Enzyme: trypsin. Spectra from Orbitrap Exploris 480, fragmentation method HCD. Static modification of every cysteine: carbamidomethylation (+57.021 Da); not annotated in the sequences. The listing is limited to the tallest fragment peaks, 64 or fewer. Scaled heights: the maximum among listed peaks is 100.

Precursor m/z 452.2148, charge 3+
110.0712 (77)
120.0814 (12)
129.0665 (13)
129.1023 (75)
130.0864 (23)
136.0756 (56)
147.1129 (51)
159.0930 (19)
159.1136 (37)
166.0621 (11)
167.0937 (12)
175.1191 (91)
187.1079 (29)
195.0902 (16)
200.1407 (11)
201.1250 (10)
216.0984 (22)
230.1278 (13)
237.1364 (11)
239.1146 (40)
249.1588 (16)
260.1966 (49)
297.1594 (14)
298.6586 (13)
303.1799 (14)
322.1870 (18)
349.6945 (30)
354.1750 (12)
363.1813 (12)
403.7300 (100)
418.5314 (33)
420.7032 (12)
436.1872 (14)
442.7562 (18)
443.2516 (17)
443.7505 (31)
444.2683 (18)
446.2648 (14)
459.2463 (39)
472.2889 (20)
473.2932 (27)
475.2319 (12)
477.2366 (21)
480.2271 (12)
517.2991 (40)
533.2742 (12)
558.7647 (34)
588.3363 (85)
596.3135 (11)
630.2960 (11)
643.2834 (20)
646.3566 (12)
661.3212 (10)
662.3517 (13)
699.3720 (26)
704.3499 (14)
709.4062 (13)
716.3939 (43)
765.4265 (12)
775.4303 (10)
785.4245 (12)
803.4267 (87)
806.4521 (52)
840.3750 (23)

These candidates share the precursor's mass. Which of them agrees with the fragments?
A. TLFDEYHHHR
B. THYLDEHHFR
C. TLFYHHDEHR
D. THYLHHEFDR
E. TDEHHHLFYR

THYLDEHHFR, candidate B. b and y ions matched in the spectrum: 2 for A, 12 for B, 1 for C, 5 for D and 1 for E.

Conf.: 99%
Fragment assignments:
  110.07 imm H
  120.08 imm F
  136.08 imm Y
  175.12 y1
  230.13 y3++
  239.11 b2
  298.66 y4++
  322.19 y2
  354.18 y5-H2O++
  363.18 y5++
  418.53 y9+++
  459.25 y3
  477.24 y7++
  558.76 y8++
  596.31 y4
  630.30 b5
  840.38 y6
Probable second peptide in the scan: VSQAAADLK/2 at m/z 451.75, with y1 147.11, b2 187.11, y2 260.20, y4 446.26, y5 517.30, y6 588.34, y7 716.39, y8 803.43